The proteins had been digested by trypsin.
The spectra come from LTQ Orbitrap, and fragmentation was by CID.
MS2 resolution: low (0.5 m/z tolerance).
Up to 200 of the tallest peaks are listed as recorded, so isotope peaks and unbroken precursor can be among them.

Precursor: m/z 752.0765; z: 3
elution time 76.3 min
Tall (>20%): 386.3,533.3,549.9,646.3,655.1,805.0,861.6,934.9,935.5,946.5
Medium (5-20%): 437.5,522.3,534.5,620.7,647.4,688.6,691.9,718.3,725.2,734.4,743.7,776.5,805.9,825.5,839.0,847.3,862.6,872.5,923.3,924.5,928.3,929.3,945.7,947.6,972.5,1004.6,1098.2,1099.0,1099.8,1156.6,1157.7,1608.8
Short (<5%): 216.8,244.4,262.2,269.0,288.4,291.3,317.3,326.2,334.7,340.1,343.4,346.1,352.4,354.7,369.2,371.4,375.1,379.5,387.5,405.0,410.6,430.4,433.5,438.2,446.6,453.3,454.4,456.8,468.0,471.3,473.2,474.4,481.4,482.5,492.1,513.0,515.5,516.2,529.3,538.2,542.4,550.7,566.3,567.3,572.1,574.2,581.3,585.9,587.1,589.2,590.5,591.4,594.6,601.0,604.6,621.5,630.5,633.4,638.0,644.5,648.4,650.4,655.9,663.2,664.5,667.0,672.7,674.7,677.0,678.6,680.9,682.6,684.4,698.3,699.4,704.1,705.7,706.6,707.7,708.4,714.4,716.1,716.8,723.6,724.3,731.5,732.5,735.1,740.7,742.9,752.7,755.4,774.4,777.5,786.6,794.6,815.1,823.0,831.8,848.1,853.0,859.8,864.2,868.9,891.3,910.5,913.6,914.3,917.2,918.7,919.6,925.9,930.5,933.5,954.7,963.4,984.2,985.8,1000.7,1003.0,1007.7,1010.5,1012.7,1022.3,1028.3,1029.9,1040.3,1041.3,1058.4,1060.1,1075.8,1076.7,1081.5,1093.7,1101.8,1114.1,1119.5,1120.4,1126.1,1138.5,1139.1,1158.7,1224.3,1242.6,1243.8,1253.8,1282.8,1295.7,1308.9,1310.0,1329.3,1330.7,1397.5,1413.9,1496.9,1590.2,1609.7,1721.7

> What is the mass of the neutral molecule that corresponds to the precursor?
2253.208 Da. Working: subtract the proton mass 1.00728 from the m/z, then multiply by 3.

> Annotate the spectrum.
861.6 → b15²⁺
533.3 → y4
805.0 → b14²⁺
655.1 → y11²⁺
946.5 → b8
646.3 → y5
549.9 → y9²⁺
386.3 → y3
934.9 → b16²⁺
947.6 → b8+i
1156.6 → b10
1157.7 → b10+i
872.5 → y7
647.4 → y5+i
847.3 → b7
522.3 → b9²⁺
691.9 → b12²⁺
1608.8 → b14
369.2 → y3-NH3
1012.7 → y17²⁺
1308.9 → y11
1310.0 → y11+i
1609.7 → b14+i
387.5 → y3+i

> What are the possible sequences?
1. [+42.0106]-STDKFEPVPLPEILIFPNR | probable

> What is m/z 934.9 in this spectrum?
The peak at m/z 934.9 is assigned to b16²⁺, which represents the first 16 residues (STDKFEPVPLPEILIF), charge 2+.

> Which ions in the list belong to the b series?
b7, b8, b9, b10, b12, b14, b15 and b16.

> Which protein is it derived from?
McrD (methyl-coenzyme M reductase operon protein D) (mcrD, A0AAT8XUI9), residues 2 to 20.